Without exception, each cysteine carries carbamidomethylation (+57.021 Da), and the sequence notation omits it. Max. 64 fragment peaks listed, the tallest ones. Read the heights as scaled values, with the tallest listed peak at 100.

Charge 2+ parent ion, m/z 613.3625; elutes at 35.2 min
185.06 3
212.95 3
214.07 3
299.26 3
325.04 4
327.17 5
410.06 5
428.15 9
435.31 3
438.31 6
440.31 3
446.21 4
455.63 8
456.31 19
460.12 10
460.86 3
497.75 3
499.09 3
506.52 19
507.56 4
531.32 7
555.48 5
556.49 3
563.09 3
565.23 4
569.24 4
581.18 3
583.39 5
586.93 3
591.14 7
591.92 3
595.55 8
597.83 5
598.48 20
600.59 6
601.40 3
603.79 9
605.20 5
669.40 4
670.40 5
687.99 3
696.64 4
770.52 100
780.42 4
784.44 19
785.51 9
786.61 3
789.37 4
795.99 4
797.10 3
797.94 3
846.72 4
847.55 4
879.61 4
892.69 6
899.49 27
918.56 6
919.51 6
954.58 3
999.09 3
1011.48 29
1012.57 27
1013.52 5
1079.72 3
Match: GGVLEPAGVVSIK
Chance of being right: 99%
Elemental formula: C55H96N14O17; Precursor error: +2.2 ppm; Explained intensity: 43%; Observed mass: 1224.710 Da
Peak annotations: y(4) (446.21) | y(8) (770.52) | y(9) (899.49) | y(10) (1012.57) | b(3) (214.07) | b(4) (327.17) | b(5) (456.31) | b(9) (780.42) | b(10) (879.61) | b(12) (1079.72) | b(5)-H2O (438.31) | a(4) (299.26) | a(5) (428.15) | y(10) iso1 (1013.52)

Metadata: Recorded for this sample: organism: Thraustochytrium sp; strain: ATCC 26185; material: cells; treatment: NaCl 0 g/L. Proteolysis was carried out with trypsin. Fragmentation | CID. The fragment scans are low resolution (about ±0.5 m/z).